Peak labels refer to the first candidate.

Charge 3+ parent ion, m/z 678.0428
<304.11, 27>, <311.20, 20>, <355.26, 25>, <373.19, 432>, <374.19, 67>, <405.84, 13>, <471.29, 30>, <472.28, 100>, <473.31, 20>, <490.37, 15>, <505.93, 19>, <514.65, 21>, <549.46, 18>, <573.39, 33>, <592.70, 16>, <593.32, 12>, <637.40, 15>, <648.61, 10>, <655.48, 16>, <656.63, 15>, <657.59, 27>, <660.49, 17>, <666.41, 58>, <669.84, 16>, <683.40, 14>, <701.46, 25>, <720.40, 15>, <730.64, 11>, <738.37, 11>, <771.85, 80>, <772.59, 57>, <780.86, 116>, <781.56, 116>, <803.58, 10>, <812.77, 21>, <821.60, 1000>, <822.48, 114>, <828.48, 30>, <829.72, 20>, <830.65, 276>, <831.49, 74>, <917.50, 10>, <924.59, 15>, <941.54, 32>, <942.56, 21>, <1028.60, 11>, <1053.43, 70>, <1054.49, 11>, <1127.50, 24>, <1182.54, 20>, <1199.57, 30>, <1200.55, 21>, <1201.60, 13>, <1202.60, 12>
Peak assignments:
373.19 y3 +PTR
472.28 y4 +V
573.39 y5 +T
701.46 y6 +Q
917.50 y8 +SE
828.48 b6
941.54 b7 +I
471.29 b7^2
1028.60 b8 +S
666.41 b11^2 +SSE
780.86 b13^2 +QT
830.65 b14^2 +V
355.26 y3-H2O
657.59 b11-H2O^2
771.85 b13-H2O^2
821.60 b14-H2O^2
374.19 y3 isotope
473.31 y4 isotope
942.56 b7 isotope
Best candidate: (tmt)-LAALTEISSSEQTVPTR
Confidence: high, 99%
PTMs: a TMT 6/10/11-plex tag on the N-terminus; Monoisotopic mass: 2031.1051 Da; Precursor mass error: +0.7 ppm; Share of listed intensity explained: 72%; Source protein: Ribosome-binding ATPase YchF (ychF, Q31QT3); Species: Synechococcus elongatus; Neutral mass: 2031.107 Da; Order not fixed by the main ion series: L1-E6, S10-E11, P15-R17

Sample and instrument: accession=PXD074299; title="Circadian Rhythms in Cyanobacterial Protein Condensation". Sample organism: Synechococcus elongatus PCC 7942 = FACHB-805. Sample conditions: strain: PCC 7942; time: dawn; extract: soluble supernatant fraction. Peptides were generated by digestion with trypsin. Tandem mass spectra were obtained on Orbitrap Fusion Lumos by means of CID fragmentation. Fragment tolerance: 0.5 m/z.